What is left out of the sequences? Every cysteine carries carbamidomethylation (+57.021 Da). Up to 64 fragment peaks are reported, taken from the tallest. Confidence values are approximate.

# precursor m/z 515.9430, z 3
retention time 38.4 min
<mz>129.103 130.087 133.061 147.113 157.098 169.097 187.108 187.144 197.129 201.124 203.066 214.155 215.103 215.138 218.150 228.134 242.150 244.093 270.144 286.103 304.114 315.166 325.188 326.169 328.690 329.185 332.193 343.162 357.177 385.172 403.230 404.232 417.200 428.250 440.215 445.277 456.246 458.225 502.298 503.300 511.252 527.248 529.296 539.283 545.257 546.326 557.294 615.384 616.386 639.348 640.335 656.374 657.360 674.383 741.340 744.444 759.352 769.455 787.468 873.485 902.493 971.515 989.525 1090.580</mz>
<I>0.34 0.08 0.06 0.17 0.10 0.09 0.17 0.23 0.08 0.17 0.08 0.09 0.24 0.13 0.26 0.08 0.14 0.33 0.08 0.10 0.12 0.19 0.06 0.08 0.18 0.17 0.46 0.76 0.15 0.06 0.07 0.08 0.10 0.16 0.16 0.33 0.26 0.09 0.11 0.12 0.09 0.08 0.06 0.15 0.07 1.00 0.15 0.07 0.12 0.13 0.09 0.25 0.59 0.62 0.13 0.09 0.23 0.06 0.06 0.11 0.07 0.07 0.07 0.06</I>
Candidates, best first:
1. VDQLTSDIQTLNAK (prob. 0.99)
Mods: none
Molecular formula: C65H112N18O25
Calculated monoisotopic mass: 1544.8046 Da
Share of listed intensity explained: 83%
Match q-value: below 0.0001
Protein's organism: Photorhabdus laumondii
Measured neutral mass: 1544.807 Da
Residues whose order the peaks leave open: V1-D2
Labelled peaks:
546.326  y5
343.162  b3
674.383  y6
657.360  y6-NH3
332.193  y3
129.103  y1-H2O
445.277  y4
244.093  int(DQ)
456.246  b4
218.150  y2
656.374  y6-H2O
215.103  b2
187.144  int(LT-CO)
759.352  b7
315.166  a3
328.690  y6-H2O²⁺
201.124  y2-NH3
147.113  y1
187.108  a2
329.185  y6-NH3²⁺
428.250  y4-NH3
539.283  b5-H2O
357.177  int(DQL)
557.294  b5
242.150  int(QL)
741.340  b7-H2O
215.138  int(LT)
304.114  int(TSD)
417.200  int(LTSD)
286.103  int(TSD-H2O)
214.155  int(QL-CO)
458.225  int(DQLT)
203.066  int(SD)
197.129  int(LT-H2O)
228.134  int(LN)
130.087  y1-NH3
902.493  y8
989.525  y9
971.515  y9-H2O
769.455  y7-H2O
529.296  y5-NH3
1090.580  y10
787.468  y7

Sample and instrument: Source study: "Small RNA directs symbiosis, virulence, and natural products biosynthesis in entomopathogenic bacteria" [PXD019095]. The sample comes from Photorhabdus laumondii. Protease used: trypsin. These spectra were measured on Q Exactive.